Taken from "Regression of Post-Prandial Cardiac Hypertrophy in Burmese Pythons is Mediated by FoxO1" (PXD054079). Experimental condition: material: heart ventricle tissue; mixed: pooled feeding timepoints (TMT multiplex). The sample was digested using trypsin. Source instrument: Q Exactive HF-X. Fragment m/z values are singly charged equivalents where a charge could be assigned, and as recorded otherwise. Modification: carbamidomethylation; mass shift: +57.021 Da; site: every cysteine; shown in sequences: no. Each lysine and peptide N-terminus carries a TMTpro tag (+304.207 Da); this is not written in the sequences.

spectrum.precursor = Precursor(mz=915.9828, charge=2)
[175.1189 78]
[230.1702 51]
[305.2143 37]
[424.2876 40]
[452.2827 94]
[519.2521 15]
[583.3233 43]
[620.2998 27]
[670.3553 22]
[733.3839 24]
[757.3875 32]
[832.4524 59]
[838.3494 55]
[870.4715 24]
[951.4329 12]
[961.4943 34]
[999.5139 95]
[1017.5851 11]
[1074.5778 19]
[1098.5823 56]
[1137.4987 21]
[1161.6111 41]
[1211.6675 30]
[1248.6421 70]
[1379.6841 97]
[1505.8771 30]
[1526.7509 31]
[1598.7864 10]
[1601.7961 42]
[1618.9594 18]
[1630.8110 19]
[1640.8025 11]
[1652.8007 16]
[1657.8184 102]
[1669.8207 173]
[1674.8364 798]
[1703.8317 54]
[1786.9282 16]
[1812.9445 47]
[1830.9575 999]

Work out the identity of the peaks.
175.1189 y1 +R | 519.2521 y4 +SQE | 620.2998 y5 +T | 733.3839 y6 +I | 832.4524 y7 +V | 961.4943 y8 +E | 1074.5778 y9 +I | 1161.6111 y10 +S | 1248.6421 y11 +S | 1379.6841 y12 +M | 452.2827 b1 +F | 583.3233 b2 +M | 670.3553 b3 +S | 757.3875 b4 +S | 870.4715 b5 +I | 999.5139 b6 +E | 1098.5823 b7 +V | 1211.6675 b8 +I | 424.2876 a1 | 1830.9575 prec | 305.2143 whole tag

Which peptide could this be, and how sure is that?
  FMSSIEVITSQER (prob. 0.99)